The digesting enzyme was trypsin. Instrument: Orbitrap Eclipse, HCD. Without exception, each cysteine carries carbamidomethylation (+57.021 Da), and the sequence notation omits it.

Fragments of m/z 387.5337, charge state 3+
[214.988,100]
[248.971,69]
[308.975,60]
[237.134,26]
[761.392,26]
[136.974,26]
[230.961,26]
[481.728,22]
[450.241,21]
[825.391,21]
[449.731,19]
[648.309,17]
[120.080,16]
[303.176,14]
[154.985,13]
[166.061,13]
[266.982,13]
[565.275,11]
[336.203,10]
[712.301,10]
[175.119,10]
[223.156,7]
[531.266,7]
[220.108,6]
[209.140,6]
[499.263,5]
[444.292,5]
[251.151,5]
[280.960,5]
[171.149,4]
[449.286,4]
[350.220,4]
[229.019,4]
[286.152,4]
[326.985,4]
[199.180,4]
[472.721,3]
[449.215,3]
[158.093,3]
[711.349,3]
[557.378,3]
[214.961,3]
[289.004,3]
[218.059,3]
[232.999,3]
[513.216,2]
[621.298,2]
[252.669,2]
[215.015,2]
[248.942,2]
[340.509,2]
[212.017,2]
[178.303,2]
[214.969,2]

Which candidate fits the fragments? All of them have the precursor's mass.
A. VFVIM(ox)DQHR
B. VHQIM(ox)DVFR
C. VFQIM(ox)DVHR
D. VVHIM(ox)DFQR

Candidate D. Series b and y, matched ions: 2 for A, 3 for B, 2 for C and 11 for D.

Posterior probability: 99%
Peak identities: 761.39 = y6-CH4SO, 481.73 = y7++, 450.24 = y3, 825.39 = y6, 449.73 = y7-CH4SO++, 648.31 = y5-CH4SO, 120.08 = Imm-F, 303.18 = y2, 565.28 = y4, 336.20 = b3, 712.30 = y5, 175.12 = y1, 531.27 = y8++, 499.26 = y8-CH4SO++, 171.15 = a2, 449.29 = b4, 350.22 = internal VHI, 286.15 = y2-NH3, 472.72 = y7-H2O++, 158.09 = y1-NH3, 711.35 = b6